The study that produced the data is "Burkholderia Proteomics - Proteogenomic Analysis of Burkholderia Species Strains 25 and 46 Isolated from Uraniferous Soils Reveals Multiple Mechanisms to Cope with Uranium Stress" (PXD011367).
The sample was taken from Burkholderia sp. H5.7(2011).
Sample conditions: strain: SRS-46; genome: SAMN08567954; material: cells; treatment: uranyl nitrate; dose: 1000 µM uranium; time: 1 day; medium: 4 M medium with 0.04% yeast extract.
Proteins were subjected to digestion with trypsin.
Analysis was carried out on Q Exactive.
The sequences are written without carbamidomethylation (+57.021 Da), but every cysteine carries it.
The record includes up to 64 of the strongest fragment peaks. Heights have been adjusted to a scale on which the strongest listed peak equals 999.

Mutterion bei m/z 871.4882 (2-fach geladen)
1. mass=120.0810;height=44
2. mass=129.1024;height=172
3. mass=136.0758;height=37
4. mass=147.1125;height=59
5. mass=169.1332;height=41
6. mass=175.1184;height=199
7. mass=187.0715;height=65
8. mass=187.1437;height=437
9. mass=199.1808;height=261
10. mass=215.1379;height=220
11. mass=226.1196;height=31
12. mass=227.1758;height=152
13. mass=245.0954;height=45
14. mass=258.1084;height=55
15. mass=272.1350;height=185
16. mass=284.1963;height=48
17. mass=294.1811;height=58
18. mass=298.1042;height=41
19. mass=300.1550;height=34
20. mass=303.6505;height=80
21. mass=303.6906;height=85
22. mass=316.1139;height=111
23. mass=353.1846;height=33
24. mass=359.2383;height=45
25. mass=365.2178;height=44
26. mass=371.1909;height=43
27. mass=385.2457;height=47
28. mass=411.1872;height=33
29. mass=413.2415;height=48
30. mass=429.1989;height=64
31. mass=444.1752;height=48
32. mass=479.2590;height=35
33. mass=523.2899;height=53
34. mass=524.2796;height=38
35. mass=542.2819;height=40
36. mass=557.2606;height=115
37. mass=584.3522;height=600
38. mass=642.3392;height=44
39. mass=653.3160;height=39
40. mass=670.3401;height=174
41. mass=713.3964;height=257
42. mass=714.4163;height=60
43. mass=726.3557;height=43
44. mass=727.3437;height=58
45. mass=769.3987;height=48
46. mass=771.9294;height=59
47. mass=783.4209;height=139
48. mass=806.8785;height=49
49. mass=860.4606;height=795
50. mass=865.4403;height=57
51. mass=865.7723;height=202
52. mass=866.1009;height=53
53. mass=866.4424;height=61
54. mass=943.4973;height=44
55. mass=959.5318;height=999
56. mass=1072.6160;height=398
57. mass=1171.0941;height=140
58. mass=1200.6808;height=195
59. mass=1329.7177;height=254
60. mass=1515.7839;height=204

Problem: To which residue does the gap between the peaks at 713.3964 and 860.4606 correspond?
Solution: Gap: 147.0642 | Match: phenylalanine (F) | Residue mass: 147.0684

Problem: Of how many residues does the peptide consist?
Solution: Length: 15 residues.

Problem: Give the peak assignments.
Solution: {"175.1184": "y(1)", "359.2383": "y(3)", "584.3522": "y(5)", "713.3964": "y(6)", "860.4606": "y(7)", "1200.6808": "y(10)", "1329.7177": "y(11)", "1515.7839": "y(13)", "227.1758": "b(2)", "284.1963": "b(3)", "413.2415": "b(4)", "542.2819": "b(5)", "524.2796": "b(5)-H2O", "199.1808": "a(2)", "385.2457": "a(4)", "298.1042": "int(GEE-H2O)", "300.1550": "int(LGE)", "316.1139": "int(GEE)", "429.1989": "int(LGEE)", "120.0810": "imm. F"}

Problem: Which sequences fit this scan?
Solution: ILGEERIAFEPQALR
Certainty: 99%